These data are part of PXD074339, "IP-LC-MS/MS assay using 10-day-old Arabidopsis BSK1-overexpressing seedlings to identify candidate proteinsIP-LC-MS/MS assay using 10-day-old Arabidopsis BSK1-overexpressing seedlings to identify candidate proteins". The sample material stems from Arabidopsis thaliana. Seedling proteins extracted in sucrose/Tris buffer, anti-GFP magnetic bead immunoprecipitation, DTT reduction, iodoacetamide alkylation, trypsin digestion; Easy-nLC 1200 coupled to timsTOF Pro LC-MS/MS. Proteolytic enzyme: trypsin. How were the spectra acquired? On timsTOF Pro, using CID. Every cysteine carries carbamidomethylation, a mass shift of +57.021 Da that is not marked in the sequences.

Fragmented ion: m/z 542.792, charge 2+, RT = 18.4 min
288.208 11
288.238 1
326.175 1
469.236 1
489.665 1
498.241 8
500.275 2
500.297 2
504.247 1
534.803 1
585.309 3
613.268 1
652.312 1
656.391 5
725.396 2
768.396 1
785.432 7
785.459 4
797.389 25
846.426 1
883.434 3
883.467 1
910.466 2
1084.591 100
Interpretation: ALDERPDIR (99%)
Modifications: none; Monoisotopic mass: 1083.5673 Da; Matched intensity: 86%; Backbone bonds with an ion: 5 of 8; Measured neutral mass: 1083.569 Da
Marked peaks: 288.208 = y2+ | 326.175 = int. PDI | 500.275 = y4+ | 585.309 = b5+ | 656.391 = y5+ | 768.396 = y6-NH3+ | 785.432 = y6+ | 797.389 = b7+ | 883.434 = y7-NH3+ | 910.466 = b8+ | 1084.591 = parent+